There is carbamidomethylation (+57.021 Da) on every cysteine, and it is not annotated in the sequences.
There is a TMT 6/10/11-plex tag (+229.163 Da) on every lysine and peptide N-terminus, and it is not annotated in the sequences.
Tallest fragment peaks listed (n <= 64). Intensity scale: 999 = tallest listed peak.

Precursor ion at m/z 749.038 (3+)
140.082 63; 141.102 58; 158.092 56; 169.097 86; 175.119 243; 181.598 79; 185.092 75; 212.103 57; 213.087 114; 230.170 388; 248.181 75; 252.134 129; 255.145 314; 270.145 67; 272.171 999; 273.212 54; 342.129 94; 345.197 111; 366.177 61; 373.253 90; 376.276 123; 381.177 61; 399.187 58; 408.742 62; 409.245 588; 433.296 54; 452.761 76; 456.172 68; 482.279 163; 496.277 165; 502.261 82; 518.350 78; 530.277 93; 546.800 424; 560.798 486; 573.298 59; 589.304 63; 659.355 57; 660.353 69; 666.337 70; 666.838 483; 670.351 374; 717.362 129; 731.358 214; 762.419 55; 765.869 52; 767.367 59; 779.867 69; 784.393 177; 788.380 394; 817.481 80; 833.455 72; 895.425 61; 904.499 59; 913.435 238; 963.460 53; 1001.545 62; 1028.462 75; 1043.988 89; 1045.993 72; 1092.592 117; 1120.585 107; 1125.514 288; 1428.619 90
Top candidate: DKDSSEPDENPATEPR
Confidence: secure
Molecular formula: C87[13C]8H151N23[15N]2O37 | Source protein: Hepatic and glial cell adhesion molecule (Hepacam, A0A8I6B3X3) | Protein positions: 317-332 | Species: Rattus norvegicus | Neutral mass: 2244.092 Da
Peaks accounted for:
| m/z | ion |
|---|---|
| 272.17 | y2 |
| 409.25 | b3++ |
| 560.80 | b6++ |
| 666.84 | b8++ |
| 788.38 | b10++ |
| 230.17 | whole tag |
| 670.35 | y6 |
| 255.15 | y2-NH3 |
| 1125.51 | y10 |
| 175.12 | y1 |
| 913.44 | y8 |
| 731.36 | b9++ |
| 784.39 | y7 |
| 496.28 | b5++ |
| 252.13 | int(PAT-H2O) |
| 1092.59 | a6 |
| 213.09 | int(PD) |
| 345.20 | b1 |
| 1120.59 | b6 |
| 342.13 | int(EPD) |
| 1428.62 | y13 |
| 169.10 | int(PA) |
| 502.26 | y4 |
| 817.48 | b3 |
| 452.76 | b4++ |
| 185.09 | int(PD-CO) |
| 1028.46 | y9 |
| 779.87 | b10-NH3++ |
| 456.17 | int(PDEN) |
| 270.15 | int(PAT) |
| 895.43 | y8-H2O |
| 767.37 | y7-NH3 |
| 573.30 | y5 |
| 141.10 | int(PA-CO) |
| 399.19 | int(PATE) |
| 212.10 | int(NP) |
| 158.09 | y1-NH3 |

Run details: Sample: Rattus norvegicus. Conditions of this sample: material: whole brain. Proteins were cut into peptides with trypsin. Mass spectrometer Orbitrap Fusion, fragmentation HCD.